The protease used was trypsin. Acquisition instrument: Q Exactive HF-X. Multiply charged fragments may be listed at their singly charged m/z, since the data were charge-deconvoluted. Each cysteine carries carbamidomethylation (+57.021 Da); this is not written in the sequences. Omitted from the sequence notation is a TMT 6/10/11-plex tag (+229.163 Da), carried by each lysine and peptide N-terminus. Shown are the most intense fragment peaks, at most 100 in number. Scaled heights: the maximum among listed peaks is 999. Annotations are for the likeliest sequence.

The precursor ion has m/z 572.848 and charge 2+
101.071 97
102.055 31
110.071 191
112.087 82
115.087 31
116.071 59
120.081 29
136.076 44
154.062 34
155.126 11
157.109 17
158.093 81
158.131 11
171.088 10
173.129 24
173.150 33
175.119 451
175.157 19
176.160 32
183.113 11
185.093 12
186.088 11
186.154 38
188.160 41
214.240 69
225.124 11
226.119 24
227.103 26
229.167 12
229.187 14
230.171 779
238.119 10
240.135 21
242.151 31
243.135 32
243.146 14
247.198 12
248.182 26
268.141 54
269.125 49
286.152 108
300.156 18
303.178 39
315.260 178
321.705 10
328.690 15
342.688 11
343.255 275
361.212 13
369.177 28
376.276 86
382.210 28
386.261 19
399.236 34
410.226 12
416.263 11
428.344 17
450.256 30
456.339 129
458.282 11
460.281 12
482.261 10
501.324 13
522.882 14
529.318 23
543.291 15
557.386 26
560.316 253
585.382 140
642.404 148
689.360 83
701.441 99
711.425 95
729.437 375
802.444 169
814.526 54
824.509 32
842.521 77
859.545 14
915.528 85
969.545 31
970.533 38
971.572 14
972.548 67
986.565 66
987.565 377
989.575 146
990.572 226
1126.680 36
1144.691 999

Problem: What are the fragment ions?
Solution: 1144.691 (p), 230.171 (tag ion), 175.119 (y(1)), 729.437 (b(5)), 343.255 (b(1)), 560.316 (y(5)), 315.260 (a(1)), 802.444 (y(7)), 642.404 (b(4)), 585.382 (b(3)), 456.339 (b(2)), 286.152 (y(2)-NH3), 701.441 (a(5)), 101.071 (Q immonium), 711.425 (b(5)-H2O), 689.360 (y(6)), 112.087 (R-NH3 immonium), 158.093 (y(1)-NH3), 842.521 (b(6)), 814.526 (a(6)), 303.178 (y(2)), 399.236 (y(3)-NH3), 824.509 (b(6)-H2O), 102.055 (E immonium), 557.386 (a(3)), 300.156 (internal-LEG), 428.344 (a(2)), 157.109 (y(1)-H2O), 543.291 (y(5)-NH3), 243.146 (y(4)-H2O²⁺), 416.263 (y(3))

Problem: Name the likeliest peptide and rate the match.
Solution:
1. LLEGSLQR (confidence 99%)

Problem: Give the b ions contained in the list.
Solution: b1, b2, b3, b4, b5 and b6.